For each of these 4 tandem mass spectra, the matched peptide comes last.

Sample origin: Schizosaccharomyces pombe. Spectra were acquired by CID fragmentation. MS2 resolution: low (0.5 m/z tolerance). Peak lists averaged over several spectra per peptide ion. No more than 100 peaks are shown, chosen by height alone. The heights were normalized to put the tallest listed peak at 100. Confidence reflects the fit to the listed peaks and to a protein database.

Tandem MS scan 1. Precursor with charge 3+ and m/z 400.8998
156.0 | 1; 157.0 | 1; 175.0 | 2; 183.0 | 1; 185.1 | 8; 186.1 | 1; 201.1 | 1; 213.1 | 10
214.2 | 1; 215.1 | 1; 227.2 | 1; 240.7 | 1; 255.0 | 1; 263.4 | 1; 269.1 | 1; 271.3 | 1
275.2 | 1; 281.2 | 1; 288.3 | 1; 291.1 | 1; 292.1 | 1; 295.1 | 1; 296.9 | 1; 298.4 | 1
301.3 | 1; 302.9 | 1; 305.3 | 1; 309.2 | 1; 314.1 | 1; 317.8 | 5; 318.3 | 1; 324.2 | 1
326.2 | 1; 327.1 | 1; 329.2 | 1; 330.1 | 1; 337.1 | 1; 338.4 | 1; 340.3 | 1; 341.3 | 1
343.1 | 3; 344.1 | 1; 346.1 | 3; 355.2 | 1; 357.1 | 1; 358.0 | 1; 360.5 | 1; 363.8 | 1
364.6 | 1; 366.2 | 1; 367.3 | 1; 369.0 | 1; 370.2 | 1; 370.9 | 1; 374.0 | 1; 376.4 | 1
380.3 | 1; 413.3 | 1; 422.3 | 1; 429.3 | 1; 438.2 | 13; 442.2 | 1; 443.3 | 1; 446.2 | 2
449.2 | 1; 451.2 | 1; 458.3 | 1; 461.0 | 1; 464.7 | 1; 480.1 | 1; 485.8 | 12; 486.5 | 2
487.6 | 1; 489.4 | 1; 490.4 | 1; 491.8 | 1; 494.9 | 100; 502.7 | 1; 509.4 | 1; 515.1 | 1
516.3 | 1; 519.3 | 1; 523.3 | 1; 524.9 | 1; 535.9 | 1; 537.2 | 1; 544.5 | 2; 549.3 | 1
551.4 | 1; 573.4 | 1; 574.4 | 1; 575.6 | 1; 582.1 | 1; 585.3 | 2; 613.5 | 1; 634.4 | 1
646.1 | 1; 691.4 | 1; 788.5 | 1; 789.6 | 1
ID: LVLSPGPGHPAR (99%)
Order not shown by the fragments: S4-P5, P7-H9, P10-A11
Annotated peaks:
175.0	y1 +R
343.1	y3 +PA
317.8	y6^2+ +PGH
346.1	y7^2+ +G
438.2	y9^2+ +SP
494.9	y10^2+ +L
544.5	y11^2+ +V
213.1	b2 +LV
485.8	y10-H2O^2+
185.1	a2

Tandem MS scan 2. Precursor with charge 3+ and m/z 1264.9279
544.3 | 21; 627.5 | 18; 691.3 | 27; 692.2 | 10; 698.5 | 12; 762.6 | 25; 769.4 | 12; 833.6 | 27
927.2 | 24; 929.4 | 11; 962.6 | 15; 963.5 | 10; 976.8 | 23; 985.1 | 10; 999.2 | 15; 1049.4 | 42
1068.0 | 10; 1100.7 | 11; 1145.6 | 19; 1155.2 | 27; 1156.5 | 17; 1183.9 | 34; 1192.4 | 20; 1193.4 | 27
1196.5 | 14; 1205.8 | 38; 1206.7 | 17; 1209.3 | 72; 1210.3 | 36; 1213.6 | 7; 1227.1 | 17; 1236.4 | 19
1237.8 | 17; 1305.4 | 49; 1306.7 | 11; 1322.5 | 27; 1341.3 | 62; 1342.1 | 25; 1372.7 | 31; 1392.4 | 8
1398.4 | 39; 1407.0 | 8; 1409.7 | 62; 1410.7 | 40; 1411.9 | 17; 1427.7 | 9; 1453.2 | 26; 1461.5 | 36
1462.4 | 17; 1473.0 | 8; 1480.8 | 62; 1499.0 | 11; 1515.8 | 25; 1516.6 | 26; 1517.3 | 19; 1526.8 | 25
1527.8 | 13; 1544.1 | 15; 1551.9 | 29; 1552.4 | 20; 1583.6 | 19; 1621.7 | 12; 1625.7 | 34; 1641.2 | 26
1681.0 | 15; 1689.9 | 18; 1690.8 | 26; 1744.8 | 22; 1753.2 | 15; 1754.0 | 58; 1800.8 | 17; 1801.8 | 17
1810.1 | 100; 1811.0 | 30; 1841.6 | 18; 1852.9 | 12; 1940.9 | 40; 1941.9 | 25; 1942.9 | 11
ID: LADDVDLEQIAAETHGYVGSDLASLC[Carbamidomethyl]SEAAM[Oxidation]QQIR (99%)
Order not shown by the fragments: L1-D4, V5-E8, Q9-I10, A12-E13, G16-Y17, G19-D21, L22-A23
Annotated peaks:
544.3	y4
691.3	y5 +M[Oxidation]
762.6	y6 +A
833.6	y7 +A
962.6	y8 +E
1049.4	y9 +S
1209.3	y10 +C[Carbamidomethyl]
1322.5	y11 +L
1409.7	y12 +S
1852.9	y17
927.2	y17^2+
976.8	y18^2+ +V
1155.2	y21^2+ +HGY
1205.8	y22^2+ +T
1305.4	y24^2+ +AE
1341.3	y25^2+ +A
1461.5	y27^2+ +QI
1689.9	y31^2+
1621.7	b15
1940.9	b18 +GYV
1100.7	b21^2+ +GSD
1372.7	b26^2+
1516.6	b29^2+ +SEA
1551.9	b30^2+ +A
1625.7	b31^2+ +M[Oxidation]
1753.2	b33^2+ +QQ
1810.1	b34^2+ +I
1690.8	y15-H2O
1517.3	y28-H2O^2+
1407.0	b27-H2O^2+
1800.8	b34-H2O^2+
1192.4	b23^2+ or y10-NH3
1480.8	y13 or b28^2+
692.2	y5 isotope
963.5	y8 isotope
1210.3	y10 isotope
1410.7	y12 isotope
1941.9	b18 isotope

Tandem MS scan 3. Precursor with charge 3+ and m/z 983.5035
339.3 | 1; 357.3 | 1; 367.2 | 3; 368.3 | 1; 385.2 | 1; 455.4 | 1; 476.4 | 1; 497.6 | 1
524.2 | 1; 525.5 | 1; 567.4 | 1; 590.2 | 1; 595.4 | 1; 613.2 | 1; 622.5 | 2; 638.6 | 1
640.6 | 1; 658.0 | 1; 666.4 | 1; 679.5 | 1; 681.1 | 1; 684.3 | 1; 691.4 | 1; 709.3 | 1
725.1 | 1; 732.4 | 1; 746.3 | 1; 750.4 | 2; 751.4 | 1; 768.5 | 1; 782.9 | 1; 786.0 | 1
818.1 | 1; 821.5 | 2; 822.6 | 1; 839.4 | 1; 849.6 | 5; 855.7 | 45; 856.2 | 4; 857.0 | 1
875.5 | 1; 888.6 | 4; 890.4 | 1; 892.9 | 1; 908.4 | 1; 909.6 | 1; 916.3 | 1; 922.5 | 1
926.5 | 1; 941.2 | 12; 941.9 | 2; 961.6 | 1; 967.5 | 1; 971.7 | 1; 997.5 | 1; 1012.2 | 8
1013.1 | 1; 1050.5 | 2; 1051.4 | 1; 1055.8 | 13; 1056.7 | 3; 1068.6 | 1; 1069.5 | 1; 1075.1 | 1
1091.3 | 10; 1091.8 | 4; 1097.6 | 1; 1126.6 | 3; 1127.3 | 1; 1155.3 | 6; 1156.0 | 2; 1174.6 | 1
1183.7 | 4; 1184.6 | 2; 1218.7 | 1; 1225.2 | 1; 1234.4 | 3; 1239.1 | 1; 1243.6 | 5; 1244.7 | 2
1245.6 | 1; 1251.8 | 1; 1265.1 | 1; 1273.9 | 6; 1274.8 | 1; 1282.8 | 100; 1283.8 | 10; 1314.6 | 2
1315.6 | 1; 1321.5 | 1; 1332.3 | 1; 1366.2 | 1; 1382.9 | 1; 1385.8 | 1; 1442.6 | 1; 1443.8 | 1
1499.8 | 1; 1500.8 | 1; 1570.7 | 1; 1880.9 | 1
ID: LATVPTGGAASAAPAAAAGGAAPAAEEAAKEEAK (90%)
Order not shown by the fragments: L1-T3, P14-A22, P23-K34
Annotated peaks:
1243.6	y12
941.2	y21^2+
1012.2	y23^2+ +AA
1055.8	y24^2+ +S
1091.3	y25^2+ +A
1126.6	y26^2+ +A
1155.3	y27^2+ +G
1183.7	y28^2+ +G
1234.4	y29^2+ +T
1282.8	y30^2+ +P
855.7	y30^3+
888.6	y31^3+ +V
1273.9	y30-H2O^2+
367.2	b4-H2O
368.3	b4-H2O isotope
1244.7	y12 isotope

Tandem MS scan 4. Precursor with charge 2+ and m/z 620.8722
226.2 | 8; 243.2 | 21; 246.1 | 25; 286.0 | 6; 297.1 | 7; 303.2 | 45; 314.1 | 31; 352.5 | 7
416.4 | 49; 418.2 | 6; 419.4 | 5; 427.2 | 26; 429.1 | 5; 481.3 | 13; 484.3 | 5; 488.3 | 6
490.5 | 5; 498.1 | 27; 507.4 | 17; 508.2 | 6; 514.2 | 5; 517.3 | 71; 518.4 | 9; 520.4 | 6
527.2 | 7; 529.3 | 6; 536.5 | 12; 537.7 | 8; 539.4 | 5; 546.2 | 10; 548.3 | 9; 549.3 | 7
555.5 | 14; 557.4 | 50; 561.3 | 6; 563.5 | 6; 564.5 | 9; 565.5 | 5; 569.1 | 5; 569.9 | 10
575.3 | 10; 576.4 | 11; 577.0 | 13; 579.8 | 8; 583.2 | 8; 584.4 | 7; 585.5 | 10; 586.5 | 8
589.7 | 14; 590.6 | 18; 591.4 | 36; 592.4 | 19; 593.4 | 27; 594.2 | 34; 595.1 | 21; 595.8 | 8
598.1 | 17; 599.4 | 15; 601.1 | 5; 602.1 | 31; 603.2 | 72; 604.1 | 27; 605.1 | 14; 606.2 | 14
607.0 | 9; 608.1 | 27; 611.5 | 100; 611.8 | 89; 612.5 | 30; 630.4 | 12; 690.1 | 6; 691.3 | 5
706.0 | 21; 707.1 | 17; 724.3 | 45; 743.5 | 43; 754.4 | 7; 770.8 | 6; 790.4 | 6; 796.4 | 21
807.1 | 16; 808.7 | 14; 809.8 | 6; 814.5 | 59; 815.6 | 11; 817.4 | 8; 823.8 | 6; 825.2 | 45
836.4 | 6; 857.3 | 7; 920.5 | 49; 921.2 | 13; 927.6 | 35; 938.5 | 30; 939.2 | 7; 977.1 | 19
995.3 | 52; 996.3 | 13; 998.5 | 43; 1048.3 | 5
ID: NQALALITIGAR (99%)
Order not shown by the fragments: N1-Q2, A11-R12
Annotated peaks:
246.1	y2 +AR
303.2	y3 +G
416.4	y4 +I
517.3	y5 +T
630.4	y6 +I
743.5	y7 +L
814.5	y8 +A
927.6	y9 +L
998.5	y10 +A
243.2	b2 +NQ
314.1	b3 +A
427.2	b4 +L
498.1	b5 +A
724.3	b7 +LI
938.5	b9 +TI
226.2	b2-NH3
297.1	b3-NH3
481.3	b5-NH3
593.4	b6-H2O
920.5	b9-H2O
611.8	prec-H2O^2+
518.4	y5 isotope
815.6	y8 isotope